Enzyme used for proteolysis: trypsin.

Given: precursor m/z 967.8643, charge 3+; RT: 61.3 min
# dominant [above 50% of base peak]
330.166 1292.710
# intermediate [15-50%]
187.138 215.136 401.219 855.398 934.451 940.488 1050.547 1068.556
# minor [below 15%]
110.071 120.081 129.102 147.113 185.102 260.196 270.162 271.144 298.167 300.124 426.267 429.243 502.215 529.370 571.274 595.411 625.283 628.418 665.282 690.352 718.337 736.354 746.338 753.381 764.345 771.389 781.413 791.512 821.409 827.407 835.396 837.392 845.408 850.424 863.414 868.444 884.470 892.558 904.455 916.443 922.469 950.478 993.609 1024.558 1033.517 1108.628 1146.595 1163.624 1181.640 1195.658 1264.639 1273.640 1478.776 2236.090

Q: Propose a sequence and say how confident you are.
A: TIDVPSLKPEESVTIPSDTTYVVAVLK
Reliability: 0.99
Lower-ranked matches: none found

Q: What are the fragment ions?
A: {"y1": 147.113, "y2": 260.196, "y5": 529.370, "y7": 791.512, "y8": 892.558, "y9": 993.609, "y10": 1108.628, "y11": 1195.658, "y12": 1292.710, "y19 2+": 1024.558, "b2": 215.136, "b3": 330.166, "b4": 429.243, "y1-H2O": 129.102, "b14-H2O": 1478.776, "int(PSDTT)": 502.215, "int(PSDTTY)": 665.282}

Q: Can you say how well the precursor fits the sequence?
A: By calculation the m/z is 967.8618, which means an error of +2.6 ppm.

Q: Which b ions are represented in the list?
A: b2, b3 and b4.

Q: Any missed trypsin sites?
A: No site was missed.

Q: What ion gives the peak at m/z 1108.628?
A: The peak at m/z 1108.628 is assigned to y10, which represents the last 10 residues (DTTYVVAVLK), charge 1+.